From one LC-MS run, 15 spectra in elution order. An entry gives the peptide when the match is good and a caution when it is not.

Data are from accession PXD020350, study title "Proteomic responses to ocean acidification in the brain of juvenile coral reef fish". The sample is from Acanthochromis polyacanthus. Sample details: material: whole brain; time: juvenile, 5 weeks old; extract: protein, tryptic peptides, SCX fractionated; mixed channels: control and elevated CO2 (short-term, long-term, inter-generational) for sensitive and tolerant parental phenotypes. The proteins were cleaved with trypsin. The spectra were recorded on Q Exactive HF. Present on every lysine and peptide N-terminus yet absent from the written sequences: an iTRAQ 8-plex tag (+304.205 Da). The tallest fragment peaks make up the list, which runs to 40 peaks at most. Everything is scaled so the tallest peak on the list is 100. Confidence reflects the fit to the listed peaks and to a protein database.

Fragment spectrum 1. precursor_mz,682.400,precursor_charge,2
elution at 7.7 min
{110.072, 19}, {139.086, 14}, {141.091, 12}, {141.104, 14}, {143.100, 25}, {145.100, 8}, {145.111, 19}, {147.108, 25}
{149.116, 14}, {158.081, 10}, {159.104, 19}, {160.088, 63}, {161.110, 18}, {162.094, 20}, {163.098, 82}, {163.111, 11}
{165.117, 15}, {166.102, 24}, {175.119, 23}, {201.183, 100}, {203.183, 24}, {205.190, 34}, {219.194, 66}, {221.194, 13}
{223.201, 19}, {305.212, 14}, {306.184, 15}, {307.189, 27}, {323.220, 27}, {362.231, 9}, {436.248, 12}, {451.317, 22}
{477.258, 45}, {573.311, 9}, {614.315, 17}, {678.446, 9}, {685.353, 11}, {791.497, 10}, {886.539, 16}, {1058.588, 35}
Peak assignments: {"451.317": "y1 +K", "678.446": "y4 +GGL", "886.539": "y6 +HA", "362.231": "b1 +G", "477.258": "b2 +D", "614.315": "b3 +H", "685.353": "b4 +A", "110.072": "imm(H)", "305.212": "cleaved tag"}
Sequence: GDHAGGLK isolated at M+1, probability 0.98
Modifications: only the fixed ones; Molecular formula: C45[13C]14H99N17[15N]2O17; Protein's organism: Acanthochromis polyacanthus

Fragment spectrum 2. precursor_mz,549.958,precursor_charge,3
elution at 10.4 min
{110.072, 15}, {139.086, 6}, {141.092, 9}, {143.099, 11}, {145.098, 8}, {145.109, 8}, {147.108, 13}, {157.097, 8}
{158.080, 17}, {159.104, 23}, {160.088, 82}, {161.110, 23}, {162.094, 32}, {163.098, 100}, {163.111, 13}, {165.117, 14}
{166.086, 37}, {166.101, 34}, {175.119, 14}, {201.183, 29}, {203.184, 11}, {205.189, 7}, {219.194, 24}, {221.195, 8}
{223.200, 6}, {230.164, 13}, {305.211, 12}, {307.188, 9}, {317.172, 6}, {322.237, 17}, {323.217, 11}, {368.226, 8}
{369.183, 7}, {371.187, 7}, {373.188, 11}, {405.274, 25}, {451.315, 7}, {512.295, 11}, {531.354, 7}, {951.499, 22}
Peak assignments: {"175.119": "y1 +R", "512.295": "y4 +VHT", "951.499": "y9", "110.072": "imm(H)", "305.211": "cleaved tag"}
Sequence: M(ox)LMPGGIDVHTR isolated at M+1, probability 0.30; else MLM(ox)PGGIDVHTR isolated at M+1, probability 0.10
Too few site-determining ions to place the modification firmly.

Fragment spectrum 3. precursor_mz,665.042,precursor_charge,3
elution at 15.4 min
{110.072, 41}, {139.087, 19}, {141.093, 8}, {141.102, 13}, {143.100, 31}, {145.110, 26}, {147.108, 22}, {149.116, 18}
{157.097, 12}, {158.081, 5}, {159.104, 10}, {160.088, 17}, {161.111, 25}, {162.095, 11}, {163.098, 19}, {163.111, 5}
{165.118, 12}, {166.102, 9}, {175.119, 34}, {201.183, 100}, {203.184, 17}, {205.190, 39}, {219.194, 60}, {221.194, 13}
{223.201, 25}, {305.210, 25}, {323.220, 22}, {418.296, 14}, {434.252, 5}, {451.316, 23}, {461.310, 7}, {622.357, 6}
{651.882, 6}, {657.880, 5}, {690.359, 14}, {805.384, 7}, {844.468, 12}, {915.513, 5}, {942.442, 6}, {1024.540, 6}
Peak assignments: {"175.119": "y1 +R", "690.359": "y6", "805.384": "y7 +D", "942.442": "y8 +H", "418.296": "b1 +L", "651.882": "b6^2", "110.072": "imm(H)", "305.210": "cleaved tag"}
Sequence: LKAEHDALMAER isolated at M+1, probability 0.85
Modifications: only the fixed ones; Molecular formula: C72[13C]14H146N24[15N]2O25S; Protein's organism: Acanthochromis polyacanthus

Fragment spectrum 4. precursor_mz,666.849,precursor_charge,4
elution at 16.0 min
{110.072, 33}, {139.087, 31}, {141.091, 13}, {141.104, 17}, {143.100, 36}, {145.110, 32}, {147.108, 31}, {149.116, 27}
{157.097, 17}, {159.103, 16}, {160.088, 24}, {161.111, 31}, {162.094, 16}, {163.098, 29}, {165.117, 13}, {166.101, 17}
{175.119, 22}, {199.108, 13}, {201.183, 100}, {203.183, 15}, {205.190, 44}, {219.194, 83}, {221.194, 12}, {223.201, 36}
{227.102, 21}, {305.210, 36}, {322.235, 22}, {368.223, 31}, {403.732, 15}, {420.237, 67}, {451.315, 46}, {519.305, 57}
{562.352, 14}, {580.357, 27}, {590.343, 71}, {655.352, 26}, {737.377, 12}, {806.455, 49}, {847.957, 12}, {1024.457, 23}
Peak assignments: {"451.315": "y1 +K", "580.357": "y2 +E", "806.455": "y4 +PE", "403.732": "y4^2", "420.237": "b1 +D", "519.305": "b2 +V", "590.343": "b3 +A", "737.377": "b4 +M(ox)", "1024.457": "b7 +N(deam)GD", "562.352": "a3", "305.210": "cleaved tag"}
Sequence: DVAM(ox)N(deam)GDIDKSSPEEK, probability 0.95
Modifications: oxidation on M4 and deamidation on N5; Molecular formula: C91[13C]21H186N27[15N]3O41S; Protein's organism: Acanthochromis polyacanthus

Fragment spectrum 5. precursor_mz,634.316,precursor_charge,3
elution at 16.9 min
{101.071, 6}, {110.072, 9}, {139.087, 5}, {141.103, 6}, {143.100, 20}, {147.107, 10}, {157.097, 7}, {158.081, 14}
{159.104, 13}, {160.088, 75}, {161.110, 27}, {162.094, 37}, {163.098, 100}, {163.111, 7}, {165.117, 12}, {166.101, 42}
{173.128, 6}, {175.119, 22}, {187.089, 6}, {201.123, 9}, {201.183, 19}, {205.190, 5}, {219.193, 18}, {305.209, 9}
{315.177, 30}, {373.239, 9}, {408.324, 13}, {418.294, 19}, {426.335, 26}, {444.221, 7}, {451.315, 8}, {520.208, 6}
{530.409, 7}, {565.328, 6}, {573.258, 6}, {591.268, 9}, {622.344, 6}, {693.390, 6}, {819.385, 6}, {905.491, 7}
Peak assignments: {"175.119": "y1 +R", "591.268": "y5", "819.385": "y7 +DL", "418.294": "b1 +I", "565.328": "b2 +M(ox)", "622.344": "b3 +G", "693.390": "b4 +A", "315.177": "y3-H2O", "444.221": "y4-H2O", "573.258": "y5-H2O", "305.209": "cleaved tag"}
Sequence: IM(ox)GADTTADLEETGR isolated at M+1, probability 0.99
Modifications: oxidation on M2; Molecular formula: C70[13C]7H130N21[15N]O31S; Protein's organism: Acanthochromis polyacanthus

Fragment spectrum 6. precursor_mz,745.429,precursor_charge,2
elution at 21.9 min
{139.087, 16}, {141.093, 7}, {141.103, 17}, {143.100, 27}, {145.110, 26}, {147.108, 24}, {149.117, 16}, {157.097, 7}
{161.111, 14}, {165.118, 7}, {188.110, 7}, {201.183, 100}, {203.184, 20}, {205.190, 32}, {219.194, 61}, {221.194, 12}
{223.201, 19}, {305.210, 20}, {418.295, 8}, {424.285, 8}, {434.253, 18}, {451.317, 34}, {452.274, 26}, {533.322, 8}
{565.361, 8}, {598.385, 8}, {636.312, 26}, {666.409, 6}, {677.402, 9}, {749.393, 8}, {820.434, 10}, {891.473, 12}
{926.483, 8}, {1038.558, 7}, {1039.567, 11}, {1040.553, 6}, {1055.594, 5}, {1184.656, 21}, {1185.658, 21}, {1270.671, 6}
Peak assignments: {"451.317": "y1 +K", "598.385": "y2 +F", "1055.594": "y7", "434.253": "b1 +E", "636.312": "b3 +SD", "749.393": "b4 +I", "820.434": "b5 +A", "891.473": "b6 +A", "305.210": "cleaved tag"}
Sequence: ESDIAAFK isolated at M+1, probability 0.99
Modifications: only the fixed ones; Molecular formula: C53[13C]14H109N15[15N]2O20

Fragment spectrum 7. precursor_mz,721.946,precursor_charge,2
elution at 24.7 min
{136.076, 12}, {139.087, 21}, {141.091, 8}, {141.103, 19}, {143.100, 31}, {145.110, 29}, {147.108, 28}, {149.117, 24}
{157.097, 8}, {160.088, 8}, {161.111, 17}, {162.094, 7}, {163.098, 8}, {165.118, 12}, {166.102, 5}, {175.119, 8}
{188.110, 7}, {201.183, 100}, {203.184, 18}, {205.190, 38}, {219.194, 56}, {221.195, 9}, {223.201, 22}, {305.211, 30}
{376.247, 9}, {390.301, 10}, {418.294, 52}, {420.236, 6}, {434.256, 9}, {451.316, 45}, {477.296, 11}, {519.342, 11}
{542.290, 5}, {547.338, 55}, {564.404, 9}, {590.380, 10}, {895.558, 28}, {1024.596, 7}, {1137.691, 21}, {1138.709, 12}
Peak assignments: {"451.316": "y1 +K", "564.404": "y2 +I", "895.558": "y5 +PSF", "1024.596": "y6 +E", "418.294": "b1 +L", "547.338": "b2 +E", "390.301": "a1", "519.342": "a2", "305.211": "cleaved tag"}
Sequence: LEPSFIK isolated at M+1, probability 0.95
Modifications: only the fixed ones; Molecular formula: C54[13C]14H112N14[15N]2O17; Protein's organism: Acanthochromis polyacanthus

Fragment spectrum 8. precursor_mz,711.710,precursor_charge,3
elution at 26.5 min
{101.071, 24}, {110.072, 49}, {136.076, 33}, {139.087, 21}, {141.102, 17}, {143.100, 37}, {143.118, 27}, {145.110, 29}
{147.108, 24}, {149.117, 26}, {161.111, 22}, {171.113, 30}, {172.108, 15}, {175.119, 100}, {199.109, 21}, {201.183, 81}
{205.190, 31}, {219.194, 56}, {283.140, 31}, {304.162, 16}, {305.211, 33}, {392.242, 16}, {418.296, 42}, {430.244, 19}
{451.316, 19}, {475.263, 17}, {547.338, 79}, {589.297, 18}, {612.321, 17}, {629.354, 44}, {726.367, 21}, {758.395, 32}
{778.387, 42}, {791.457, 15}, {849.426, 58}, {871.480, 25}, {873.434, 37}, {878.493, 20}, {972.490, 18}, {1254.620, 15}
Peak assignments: {"175.119": "y1 +R", "475.263": "y4 +TQA", "612.321": "y5 +H", "726.367": "y6 +N", "873.434": "y7 +F", "972.490": "y8 +V", "1254.620": "y11 +PGQ", "418.296": "b1 +L", "547.338": "b2 +E", "791.457": "b4 +PF", "878.493": "b5 +S", "283.140": "int. PGQ", "101.071": "imm(Q)", "110.072": "imm(H)", "305.211": "cleaved tag"}
Sequence: LEPFSPGQVFNHTQAR isolated at M+1, probability 0.99
Modifications: only the fixed ones; Molecular formula: C89[13C]7H146N27[15N]O27

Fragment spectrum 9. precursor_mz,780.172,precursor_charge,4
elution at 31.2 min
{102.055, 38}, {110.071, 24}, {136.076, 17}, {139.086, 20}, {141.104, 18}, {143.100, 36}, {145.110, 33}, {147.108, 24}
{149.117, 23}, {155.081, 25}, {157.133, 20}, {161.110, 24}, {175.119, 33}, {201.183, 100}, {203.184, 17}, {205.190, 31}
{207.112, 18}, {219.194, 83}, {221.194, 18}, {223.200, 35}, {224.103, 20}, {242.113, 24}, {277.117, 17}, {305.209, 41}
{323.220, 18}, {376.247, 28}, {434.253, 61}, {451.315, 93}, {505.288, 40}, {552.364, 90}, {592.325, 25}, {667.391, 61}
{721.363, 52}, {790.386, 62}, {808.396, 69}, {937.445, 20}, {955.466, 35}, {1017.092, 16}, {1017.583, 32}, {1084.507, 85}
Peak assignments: {"451.315": "y1 +K", "552.364": "y2 +T", "667.391": "y3 +D", "1017.092": "y16^2", "434.253": "b1 +E", "505.288": "b2 +A", "592.325": "b3 +S", "721.363": "b4 +E", "808.396": "b5 +S", "955.466": "b6 +F", "1084.507": "b7 +E", "790.386": "b5-H2O", "937.445": "b6-H2O", "155.081": "int. PG", "224.103": "int. PGS-H2O", "242.113": "int. PGS", "277.117": "int. FE", "102.055": "imm(E)", "136.076": "imm(Y)", "305.209": "cleaved tag"}
Sequence: EASESFEPGSIQYRPIGIALDTK isolated at M+1, probability 0.85
Modifications: only the fixed ones; Molecular formula: C125[13C]14H222N34[15N]2O44

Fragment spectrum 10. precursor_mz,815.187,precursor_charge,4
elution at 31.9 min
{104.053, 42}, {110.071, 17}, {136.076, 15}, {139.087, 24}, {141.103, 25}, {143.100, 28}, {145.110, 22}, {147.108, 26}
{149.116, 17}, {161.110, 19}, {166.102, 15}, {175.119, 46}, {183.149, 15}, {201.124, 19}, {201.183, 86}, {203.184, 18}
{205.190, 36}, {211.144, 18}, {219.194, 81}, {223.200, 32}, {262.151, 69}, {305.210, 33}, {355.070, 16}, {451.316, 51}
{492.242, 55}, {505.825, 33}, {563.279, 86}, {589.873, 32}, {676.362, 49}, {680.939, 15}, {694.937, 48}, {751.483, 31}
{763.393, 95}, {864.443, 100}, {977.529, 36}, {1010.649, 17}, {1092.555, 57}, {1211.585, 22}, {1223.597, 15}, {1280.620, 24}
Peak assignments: {"175.119": "y1 +R", "262.151": "y2 +S", "492.242": "y4 +TE", "563.279": "y5 +A", "676.362": "y6 +L", "763.393": "y7 +S", "864.443": "y8 +T", "977.529": "y9 +L", "1092.555": "y10 +D", "1223.597": "y11 +M", "1280.620": "y12 +G", "1010.649": "b4", "505.825": "b4^2", "589.873": "b6^2 +PA", "694.937": "b8^2 +PI", "751.483": "b9^2 +I", "183.149": "int. PI-CO", "201.124": "int. SL", "211.144": "int. PI", "104.053": "imm(M)"}
Sequence: TATKPAPIIMTDQGMDLTSLATESR isolated at M+1, probability 0.90; else TATKPAPIIMTDQ(deam)GMDLTSLATESR, probability 0.10
Deamidation and a 13C precursor both add about 1 Da.
Modifications: only the fixed ones; Molecular formula: C125[13C]14H238N36[15N]2O46S2; Protein's organism: Acanthochromis polyacanthus

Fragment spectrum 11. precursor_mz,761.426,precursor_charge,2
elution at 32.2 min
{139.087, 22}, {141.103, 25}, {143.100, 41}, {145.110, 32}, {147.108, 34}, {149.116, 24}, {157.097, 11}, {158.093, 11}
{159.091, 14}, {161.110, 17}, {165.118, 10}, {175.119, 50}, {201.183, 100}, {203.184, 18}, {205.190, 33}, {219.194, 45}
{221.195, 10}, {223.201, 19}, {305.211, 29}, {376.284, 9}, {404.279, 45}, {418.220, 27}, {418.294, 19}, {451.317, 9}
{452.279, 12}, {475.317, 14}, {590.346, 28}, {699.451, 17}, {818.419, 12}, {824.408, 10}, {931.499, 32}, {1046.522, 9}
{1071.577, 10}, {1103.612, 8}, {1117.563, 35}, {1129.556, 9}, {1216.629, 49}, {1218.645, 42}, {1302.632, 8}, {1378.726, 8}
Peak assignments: {"175.119": "y1 +R", "418.220": "y3 +WG", "818.419": "y7", "931.499": "y8 +I", "1046.522": "y9 +D", "1117.563": "y10 +A", "404.279": "b1 +V", "475.317": "b2 +A", "590.346": "b3 +D", "1103.612": "b8", "158.093": "y1-NH3", "376.284": "a1", "159.091": "imm(W)", "305.211": "cleaved tag"}
Sequence: VADISLAEWGR isolated at M+1, probability 0.99
Modifications: only the fixed ones; Molecular formula: C61[13C]7H109N18[15N]O20; Protein's organism: Acanthochromis polyacanthus

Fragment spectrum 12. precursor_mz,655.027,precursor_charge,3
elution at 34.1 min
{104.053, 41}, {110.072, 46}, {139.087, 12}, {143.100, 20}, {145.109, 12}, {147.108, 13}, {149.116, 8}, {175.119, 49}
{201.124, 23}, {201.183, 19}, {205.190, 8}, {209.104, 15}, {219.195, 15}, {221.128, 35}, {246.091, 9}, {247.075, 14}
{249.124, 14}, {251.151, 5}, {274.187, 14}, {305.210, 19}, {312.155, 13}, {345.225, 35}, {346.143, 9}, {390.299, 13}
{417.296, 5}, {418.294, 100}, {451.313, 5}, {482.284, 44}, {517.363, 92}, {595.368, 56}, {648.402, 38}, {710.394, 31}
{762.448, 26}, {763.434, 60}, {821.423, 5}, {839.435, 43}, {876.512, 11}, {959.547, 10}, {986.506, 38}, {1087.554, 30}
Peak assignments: {"175.119": "y1 +R", "274.187": "y2 +V", "345.225": "y3 +A", "482.284": "y4 +H", "595.368": "y5 +I", "710.394": "y6 +D", "839.435": "y7 +E", "986.506": "y8 +F", "1087.554": "y9 +T", "418.294": "b1 +L", "517.363": "b2 +V", "648.402": "b3 +M", "763.434": "b4 +N(deam)", "876.512": "b5 +L", "821.423": "y7-H2O", "959.547": "b6-H2O", "390.299": "a1", "209.104": "int. HA", "221.128": "int. TF-CO", "247.075": "int. MN(deam)", "249.124": "int. TF", "251.151": "int. IH", "346.143": "int. VMN(deam)", "104.053": "imm(M)", "110.072": "imm(H)", "305.210": "cleaved tag"}
Sequence: LVMN(deam)LTFEDIHAVR, probability 0.95
Modifications: deamidation on N4; Molecular formula: C81[13C]7H143N22[15N]O25S; Protein's organism: Acanthochromis polyacanthus

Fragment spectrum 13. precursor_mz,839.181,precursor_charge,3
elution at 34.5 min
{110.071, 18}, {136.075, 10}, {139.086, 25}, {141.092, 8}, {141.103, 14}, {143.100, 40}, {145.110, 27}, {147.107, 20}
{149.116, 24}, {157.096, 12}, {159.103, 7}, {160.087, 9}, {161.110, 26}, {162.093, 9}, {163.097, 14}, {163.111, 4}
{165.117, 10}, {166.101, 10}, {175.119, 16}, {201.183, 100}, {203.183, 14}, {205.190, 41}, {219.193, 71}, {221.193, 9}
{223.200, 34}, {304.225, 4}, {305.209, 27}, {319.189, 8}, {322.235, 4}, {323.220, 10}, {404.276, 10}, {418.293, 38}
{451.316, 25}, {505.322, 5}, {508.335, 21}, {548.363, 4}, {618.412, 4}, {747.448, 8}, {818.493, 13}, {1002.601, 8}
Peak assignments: {"451.316": "y1 +K", "508.335": "y2 +G", "418.293": "b1 +L", "505.322": "b2 +S", "618.412": "b3 +I", "747.448": "b4 +E", "818.493": "b5 +A", "1002.601": "b7 +LA", "305.209": "cleaved tag"}
Sequence: LSIEALASLSGDLKGK isolated at M+1, probability 0.99
Modifications: only the fixed ones; Molecular formula: C91[13C]21H196N27[15N]3O33

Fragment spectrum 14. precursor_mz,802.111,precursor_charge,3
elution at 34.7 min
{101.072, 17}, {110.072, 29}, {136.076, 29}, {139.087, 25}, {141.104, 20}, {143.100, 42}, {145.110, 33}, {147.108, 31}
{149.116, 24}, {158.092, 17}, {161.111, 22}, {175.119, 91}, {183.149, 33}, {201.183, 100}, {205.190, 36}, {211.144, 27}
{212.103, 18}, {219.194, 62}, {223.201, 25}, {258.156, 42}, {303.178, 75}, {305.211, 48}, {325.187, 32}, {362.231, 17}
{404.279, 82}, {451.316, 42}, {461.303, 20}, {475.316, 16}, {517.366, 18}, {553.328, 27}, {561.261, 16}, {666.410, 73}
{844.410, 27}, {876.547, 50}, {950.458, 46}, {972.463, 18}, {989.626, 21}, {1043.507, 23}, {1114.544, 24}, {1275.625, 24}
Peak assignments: {"175.119": "y1 +R", "844.410": "y8", "972.463": "y9 +Q", "1043.507": "y10 +A", "1114.544": "y11 +A", "553.328": "b2 +TF", "666.410": "b3 +L", "876.547": "b5 +PL", "989.626": "b6 +L", "158.092": "y1-NH3", "101.072": "imm(Q)", "110.072": "imm(H)", "305.211": "cleaved tag"}
Sequence: TFLPLLQTAAAQSSGMGIHR isolated at M+1, probability 0.90
Modifications: only the fixed ones; Molecular formula: C99[13C]7H175N30[15N]O30S; Protein's organism: Acanthochromis polyacanthus

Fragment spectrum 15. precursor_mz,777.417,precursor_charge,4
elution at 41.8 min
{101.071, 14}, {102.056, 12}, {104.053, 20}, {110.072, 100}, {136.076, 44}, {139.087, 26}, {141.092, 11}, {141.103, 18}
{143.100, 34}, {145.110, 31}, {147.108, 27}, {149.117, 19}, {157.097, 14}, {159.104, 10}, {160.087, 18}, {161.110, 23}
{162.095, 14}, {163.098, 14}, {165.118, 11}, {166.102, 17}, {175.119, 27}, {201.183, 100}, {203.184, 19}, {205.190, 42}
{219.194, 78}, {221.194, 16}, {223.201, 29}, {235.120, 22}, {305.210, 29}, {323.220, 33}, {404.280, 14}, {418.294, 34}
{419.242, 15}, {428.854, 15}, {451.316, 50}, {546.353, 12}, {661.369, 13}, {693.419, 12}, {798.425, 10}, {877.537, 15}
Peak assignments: {"175.119": "y1 +R", "419.242": "y3 +FP", "661.369": "y5 +LE", "798.425": "y6 +H", "418.294": "b1 +L", "546.353": "b2 +Q", "693.419": "b3 +F", "877.537": "b5 +LA", "101.071": "imm(Q)", "102.056": "imm(E)", "104.053": "imm(M)", "110.072": "imm(H)", "136.076": "imm(Y)", "305.210": "cleaved tag"}
Sequence: LQFLAYMQPHLLGNEFTHLEFPR isolated at M+1, probability 0.80